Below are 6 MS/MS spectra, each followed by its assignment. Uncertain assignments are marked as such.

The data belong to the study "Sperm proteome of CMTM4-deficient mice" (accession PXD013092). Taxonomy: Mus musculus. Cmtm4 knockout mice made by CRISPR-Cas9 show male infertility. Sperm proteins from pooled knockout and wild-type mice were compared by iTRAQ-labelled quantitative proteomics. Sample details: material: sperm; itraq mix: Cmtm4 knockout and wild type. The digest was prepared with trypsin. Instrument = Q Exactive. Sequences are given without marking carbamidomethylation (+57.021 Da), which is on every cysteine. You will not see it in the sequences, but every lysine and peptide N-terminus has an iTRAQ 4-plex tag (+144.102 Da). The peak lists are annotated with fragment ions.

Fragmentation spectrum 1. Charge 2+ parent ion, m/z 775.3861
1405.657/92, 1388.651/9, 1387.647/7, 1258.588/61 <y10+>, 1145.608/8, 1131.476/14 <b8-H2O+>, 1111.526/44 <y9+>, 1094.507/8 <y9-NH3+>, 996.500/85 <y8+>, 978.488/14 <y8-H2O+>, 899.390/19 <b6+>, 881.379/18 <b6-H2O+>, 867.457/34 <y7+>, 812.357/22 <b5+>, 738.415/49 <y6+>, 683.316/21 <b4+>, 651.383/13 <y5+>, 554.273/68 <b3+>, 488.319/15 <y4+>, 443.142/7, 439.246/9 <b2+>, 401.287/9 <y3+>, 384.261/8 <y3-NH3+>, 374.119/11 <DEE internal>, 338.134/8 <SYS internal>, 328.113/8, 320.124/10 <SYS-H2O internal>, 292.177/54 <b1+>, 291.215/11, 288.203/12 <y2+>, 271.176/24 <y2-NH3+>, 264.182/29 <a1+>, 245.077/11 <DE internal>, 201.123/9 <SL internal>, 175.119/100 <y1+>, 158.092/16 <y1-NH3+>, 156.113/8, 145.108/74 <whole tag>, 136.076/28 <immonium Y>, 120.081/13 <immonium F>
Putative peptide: FFDEESYSLLR [firm]

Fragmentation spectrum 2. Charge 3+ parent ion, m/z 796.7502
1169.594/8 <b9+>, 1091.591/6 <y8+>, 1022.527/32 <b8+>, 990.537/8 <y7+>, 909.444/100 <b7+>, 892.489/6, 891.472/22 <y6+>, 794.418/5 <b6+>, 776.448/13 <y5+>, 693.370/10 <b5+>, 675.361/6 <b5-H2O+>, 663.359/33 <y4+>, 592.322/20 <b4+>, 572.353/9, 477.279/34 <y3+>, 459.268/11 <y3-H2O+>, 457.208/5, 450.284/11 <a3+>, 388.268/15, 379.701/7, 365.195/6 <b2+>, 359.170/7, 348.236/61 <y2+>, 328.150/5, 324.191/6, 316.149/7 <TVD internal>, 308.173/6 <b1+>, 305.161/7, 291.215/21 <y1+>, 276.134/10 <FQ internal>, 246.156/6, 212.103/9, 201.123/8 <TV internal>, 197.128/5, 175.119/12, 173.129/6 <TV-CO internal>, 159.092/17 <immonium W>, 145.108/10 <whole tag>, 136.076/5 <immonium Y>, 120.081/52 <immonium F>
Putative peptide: YGINTTDIFQTVDLWEGK [firm]

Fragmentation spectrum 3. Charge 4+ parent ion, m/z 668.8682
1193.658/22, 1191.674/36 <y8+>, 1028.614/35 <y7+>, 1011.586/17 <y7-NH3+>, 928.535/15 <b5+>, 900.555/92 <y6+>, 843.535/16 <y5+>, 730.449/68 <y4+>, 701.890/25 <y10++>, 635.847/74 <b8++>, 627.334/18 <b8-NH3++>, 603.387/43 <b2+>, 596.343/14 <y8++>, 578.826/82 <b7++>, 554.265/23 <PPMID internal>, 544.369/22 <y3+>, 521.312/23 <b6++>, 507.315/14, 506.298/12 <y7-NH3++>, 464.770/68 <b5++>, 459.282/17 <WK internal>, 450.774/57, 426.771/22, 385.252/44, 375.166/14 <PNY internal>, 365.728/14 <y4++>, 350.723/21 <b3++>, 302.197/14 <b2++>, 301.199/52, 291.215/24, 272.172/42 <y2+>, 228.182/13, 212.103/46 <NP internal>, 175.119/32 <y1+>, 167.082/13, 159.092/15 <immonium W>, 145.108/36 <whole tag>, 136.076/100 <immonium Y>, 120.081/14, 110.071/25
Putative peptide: WKPPMIDNPNYQGIWKPR [firm]

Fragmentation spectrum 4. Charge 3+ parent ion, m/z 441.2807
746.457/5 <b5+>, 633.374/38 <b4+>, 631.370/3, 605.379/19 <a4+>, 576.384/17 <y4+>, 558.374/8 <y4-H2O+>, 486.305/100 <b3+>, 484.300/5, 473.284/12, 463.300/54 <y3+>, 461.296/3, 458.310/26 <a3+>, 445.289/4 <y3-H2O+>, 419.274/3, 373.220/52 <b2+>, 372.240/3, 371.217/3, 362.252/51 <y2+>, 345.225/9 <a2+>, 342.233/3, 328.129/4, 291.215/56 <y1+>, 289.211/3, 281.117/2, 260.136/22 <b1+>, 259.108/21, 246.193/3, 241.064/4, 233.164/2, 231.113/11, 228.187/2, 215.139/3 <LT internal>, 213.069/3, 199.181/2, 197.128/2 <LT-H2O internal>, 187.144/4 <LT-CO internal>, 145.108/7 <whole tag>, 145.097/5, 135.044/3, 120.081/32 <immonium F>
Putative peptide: DLLFILTAK [firm]

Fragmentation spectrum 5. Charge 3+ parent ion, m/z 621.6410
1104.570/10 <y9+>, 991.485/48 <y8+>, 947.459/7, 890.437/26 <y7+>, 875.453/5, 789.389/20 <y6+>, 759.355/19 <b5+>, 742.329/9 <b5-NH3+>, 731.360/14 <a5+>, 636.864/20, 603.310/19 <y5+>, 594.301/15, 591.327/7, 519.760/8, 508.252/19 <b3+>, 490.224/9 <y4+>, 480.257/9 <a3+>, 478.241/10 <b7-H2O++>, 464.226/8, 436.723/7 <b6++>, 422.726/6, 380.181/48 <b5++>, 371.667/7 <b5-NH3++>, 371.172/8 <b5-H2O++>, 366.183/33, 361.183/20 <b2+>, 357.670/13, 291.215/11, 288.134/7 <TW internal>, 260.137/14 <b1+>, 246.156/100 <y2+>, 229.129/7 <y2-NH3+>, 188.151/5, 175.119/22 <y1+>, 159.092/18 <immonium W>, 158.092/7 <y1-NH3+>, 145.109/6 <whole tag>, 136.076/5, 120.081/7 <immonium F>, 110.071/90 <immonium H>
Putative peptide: DTFNHLTTWLEDAR [firm]

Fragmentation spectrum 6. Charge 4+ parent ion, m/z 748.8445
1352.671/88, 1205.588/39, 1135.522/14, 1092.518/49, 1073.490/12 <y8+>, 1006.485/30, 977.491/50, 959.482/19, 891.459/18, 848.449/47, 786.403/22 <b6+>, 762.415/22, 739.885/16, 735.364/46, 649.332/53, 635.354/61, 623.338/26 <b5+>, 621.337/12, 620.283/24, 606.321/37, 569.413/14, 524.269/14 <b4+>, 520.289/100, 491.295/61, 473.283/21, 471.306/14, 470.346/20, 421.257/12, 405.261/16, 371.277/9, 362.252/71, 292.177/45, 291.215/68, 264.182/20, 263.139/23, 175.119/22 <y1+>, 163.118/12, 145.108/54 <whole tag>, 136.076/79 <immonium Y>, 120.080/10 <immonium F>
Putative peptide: HGQGVYYYVNNDTYTGEWFNHQR [tentative]